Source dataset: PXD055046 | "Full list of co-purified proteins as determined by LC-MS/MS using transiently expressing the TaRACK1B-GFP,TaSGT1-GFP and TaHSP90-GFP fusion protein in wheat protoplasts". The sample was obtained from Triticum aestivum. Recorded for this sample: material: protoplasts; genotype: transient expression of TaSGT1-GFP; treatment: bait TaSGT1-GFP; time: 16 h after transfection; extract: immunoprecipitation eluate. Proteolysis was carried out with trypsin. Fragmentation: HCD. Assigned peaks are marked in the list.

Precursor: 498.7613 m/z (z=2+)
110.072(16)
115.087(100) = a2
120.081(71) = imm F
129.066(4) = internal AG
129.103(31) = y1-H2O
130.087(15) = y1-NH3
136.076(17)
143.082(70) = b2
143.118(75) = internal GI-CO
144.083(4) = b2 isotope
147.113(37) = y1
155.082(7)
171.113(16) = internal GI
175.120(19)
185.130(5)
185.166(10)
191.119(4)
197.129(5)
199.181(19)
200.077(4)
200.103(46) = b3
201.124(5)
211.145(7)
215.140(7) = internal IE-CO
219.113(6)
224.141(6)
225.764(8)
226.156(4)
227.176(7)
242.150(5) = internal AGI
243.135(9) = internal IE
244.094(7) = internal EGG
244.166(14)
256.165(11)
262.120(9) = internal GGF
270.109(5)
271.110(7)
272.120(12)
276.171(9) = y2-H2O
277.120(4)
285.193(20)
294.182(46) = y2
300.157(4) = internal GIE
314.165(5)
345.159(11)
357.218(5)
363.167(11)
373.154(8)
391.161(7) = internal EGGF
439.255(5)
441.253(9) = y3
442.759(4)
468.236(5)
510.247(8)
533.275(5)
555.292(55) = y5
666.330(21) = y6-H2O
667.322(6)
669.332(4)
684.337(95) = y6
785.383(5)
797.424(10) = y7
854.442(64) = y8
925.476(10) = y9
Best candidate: AAGIEGGFFK
Chance of being right: 99%
Runners-up: none found
Molecular formula: C47H69N11O13
Share of listed intensity explained: 73%
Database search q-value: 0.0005
Observed mass: 995.508 Da
Order not fixed by the main ion series: none